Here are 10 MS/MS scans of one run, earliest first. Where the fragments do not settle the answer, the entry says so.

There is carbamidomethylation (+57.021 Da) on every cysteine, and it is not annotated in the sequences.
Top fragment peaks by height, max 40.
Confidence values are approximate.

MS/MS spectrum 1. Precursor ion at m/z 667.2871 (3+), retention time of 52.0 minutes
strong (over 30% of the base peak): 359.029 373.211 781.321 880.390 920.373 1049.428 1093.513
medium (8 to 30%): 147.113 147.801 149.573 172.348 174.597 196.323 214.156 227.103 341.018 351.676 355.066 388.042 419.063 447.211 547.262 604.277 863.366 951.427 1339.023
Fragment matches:
* 147.11 = y1
* 373.21 = y3
* 604.28 = y5
* 863.37 = y8
* 920.37 = y9
* 1049.43 = y10
* 781.32 = b6
* 880.39 = b7
* 951.43 = b8
* 227.10 = internal PE
Sequence: KTFDECVAEGGSDCAPEK
Confidence: probable, 90%
Theoretical neutral mass: 1998.8299 Da
Share of listed intensity explained: 57%
Backbone bonds with an ion: 8 of 17

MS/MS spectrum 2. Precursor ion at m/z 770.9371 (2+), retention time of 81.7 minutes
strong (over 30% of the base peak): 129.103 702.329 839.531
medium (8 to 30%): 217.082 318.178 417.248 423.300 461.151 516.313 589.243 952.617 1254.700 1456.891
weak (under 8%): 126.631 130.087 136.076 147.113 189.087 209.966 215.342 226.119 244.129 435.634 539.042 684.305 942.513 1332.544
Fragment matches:
* 147.11 = y1
* 318.18 = y3
* 417.25 = y4
* 516.31 = y5
* 839.53 = y8
* 952.62 = y9
* 217.08 = b2
* 461.15 = b4
* 589.24 = b5
* 702.33 = b6
* 129.10 = y1-H2O
* 130.09 = y1-NH3
* 244.13 = y2-NH3
* 189.09 = a2
* 423.30 = internal PLLV
Sequence: SEEDKIPLLVVGNK
Confidence: secure, 99%
Theoretical neutral mass: 1539.8508 Da
Share of listed intensity explained: 81%
Backbone bonds with an ion: 8 of 13

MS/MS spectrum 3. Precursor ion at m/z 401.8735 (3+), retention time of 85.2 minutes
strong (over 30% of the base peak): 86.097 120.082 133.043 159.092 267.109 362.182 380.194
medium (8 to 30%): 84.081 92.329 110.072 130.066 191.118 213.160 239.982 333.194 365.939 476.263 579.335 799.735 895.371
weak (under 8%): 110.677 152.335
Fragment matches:
* 333.19 = y2
* 267.11 = b2
* 380.19 = b3
* 362.18 = b3-H2O
* 84.08 = immonium K-NH3
* 86.10 = immonium L/I
* 110.07 = immonium H
* 120.08 = immonium F
* 133.04 = immonium C(cam)
* 159.09 = immonium W
Sequence: HELICAFWK
Confidence: probable, 90%
Theoretical neutral mass: 1202.5907 Da
Share of listed intensity explained: 76%
Backbone bonds with an ion: 3 of 8

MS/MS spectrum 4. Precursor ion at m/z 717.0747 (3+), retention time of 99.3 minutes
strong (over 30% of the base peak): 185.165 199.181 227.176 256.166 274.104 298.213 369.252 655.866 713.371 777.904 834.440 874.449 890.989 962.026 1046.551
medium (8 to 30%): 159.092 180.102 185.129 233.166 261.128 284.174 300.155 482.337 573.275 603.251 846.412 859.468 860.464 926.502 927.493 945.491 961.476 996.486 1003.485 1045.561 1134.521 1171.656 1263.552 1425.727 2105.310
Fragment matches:
* 655.87 = y13++
* 1425.73 = y14
* 713.37 = y14++
* 777.90 = y15++
* 834.44 = y16++
* 890.99 = y17++
* 926.50 = y18++
* 962.03 = y19++
* 227.18 = b2
* 298.21 = b3
* 369.25 = b4
* 482.34 = b5
* 199.18 = a2
* 185.13 = internal LA
* 256.17 = internal LAA
Sequence: LLAALLEDEGGNGRPLLQAAK
Confidence: probable, 90%
Theoretical neutral mass: 2148.1903 Da
Share of listed intensity explained: 59%
Backbone bonds with an ion: 7 of 20

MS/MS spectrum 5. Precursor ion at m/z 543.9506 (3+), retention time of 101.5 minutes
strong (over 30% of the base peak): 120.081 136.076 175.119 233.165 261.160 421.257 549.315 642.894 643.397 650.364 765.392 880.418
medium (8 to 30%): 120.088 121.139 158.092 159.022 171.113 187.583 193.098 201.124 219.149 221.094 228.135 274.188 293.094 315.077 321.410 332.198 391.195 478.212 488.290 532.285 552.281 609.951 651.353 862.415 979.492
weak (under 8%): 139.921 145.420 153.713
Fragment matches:
* 175.12 = y1
* 274.19 = y2
* 421.26 = y3
* 549.32 = y4
* 650.36 = y5
* 765.39 = y6
* 880.42 = y7
* 979.49 = y8
* 261.16 = b2
* 332.20 = b3
* 488.29 = b5
* 651.35 = b6
* 158.09 = y1-NH3
* 532.29 = y4-NH3
* 862.42 = y7-H2O
* 233.17 = a2
* 171.11 = internal AV
* 193.10 = internal GY-CO
* 221.09 = internal GY
* 228.14 = internal AVG
* 120.08 = immonium F
* 136.08 = immonium Y
Sequence: FIAVGYVDDTQFVR
Confidence: secure, 99%
Theoretical neutral mass: 1628.8199 Da
Share of listed intensity explained: 77%
Backbone bonds with an ion: 11 of 13

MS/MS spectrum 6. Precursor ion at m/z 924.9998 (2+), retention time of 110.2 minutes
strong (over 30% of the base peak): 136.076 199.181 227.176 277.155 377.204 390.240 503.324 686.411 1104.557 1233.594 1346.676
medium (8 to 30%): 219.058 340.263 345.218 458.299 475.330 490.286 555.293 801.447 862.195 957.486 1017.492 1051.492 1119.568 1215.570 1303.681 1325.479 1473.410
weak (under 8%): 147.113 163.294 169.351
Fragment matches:
* 147.11 = y1
* 377.20 = y3
* 490.29 = y4
* 686.41 = y6
* 801.45 = y7
* 1017.49 = y9
* 1104.56 = y10
* 1233.59 = y11
* 1346.68 = y12
* 227.18 = b2
* 390.24 = b3
* 503.32 = b4
* 1215.57 = y11-H2O
* 199.18 = a2
* 475.33 = a4
* 277.16 = internal LY
* 136.08 = immonium Y
Sequence: LLYLLESTDDPVITEK
Confidence: secure, 99%
Theoretical neutral mass: 1847.9768 Da
Share of listed intensity explained: 81%
Backbone bonds with an ion: 11 of 15

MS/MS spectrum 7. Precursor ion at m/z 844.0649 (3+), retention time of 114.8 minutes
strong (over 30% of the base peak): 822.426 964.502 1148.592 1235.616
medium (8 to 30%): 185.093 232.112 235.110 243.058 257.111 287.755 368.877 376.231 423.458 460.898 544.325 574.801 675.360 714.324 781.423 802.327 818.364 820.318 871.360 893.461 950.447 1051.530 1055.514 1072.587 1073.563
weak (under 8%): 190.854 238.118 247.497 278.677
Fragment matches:
* 544.33 = y4
* 675.36 = y5
* 822.43 = y6
* 893.46 = y7
* 964.50 = y8
* 1051.53 = y9
* 1148.59 = y10
* 574.80 = y10++
* 1235.62 = y11
* 820.32 = b7
* 232.11 = a2
* 185.09 = internal SP
Sequence: CVDTSQELSGAFSPSAAFMLQQR
Confidence: probable, 90%
Theoretical neutral mass: 2529.1628 Da
Share of listed intensity explained: 59%
Backbone bonds with an ion: 9 of 22

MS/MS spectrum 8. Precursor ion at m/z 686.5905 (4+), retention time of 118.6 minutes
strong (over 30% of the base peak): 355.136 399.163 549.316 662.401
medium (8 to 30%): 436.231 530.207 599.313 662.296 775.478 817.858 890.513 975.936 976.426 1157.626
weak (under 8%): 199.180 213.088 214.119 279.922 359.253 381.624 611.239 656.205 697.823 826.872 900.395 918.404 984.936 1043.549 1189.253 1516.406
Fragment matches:
* 436.23 = y3
* 549.32 = y4
* 662.40 = y5
* 775.48 = y6
* 890.51 = y7
* 984.94 = b17++
* 817.86 = b14-NH3++
* 976.43 = b17-NH3++
* 213.09 = internal PD
* 530.21 = internal PDTTD
Sequence: QFHFTSWPDHGVPDTTDLLINFR
Confidence: uncertain, 60%

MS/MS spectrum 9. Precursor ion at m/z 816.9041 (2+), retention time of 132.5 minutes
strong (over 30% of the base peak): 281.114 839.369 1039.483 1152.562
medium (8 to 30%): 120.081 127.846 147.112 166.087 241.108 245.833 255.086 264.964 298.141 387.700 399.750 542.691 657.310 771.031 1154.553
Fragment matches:
* 166.09 = y1
* 281.11 = y2
* 839.37 = b7
* 1039.48 = b9
* 1152.56 = b10
* 120.08 = immonium F
Sequence: YRADFADISILSDF
Confidence: probable, 90%
Theoretical neutral mass: 1631.7831 Da
Share of listed intensity explained: 52%
Backbone bonds with an ion: 5 of 13

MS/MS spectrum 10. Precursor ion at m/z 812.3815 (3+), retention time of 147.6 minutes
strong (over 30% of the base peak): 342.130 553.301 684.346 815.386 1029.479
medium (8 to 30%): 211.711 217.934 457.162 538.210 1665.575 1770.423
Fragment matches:
* 553.30 = y5
* 684.35 = y6
* 815.39 = y7
* 1029.48 = y9
* 342.13 = internal DPE
Sequence: GVVDYFGLDPEDVDVMMGTFTK
Confidence: uncertain, 60%

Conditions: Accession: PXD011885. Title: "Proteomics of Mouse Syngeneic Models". The specimen is from Mus musculus. Lysis in 100 mM sodium carbonate; 20,000 g pellet as membrane fraction solubilised in RIPA; FASP digestion with trypsin/LysC; nano-LC C18 EASY-Spray column on Q Exactive, label-free (LFQ). Sample details: strain: RENCA; tumor type: renal cancer; extract: membrane-enriched fraction. Proteolytic enzyme: trypsin. Instrument: Q Exactive, HCD.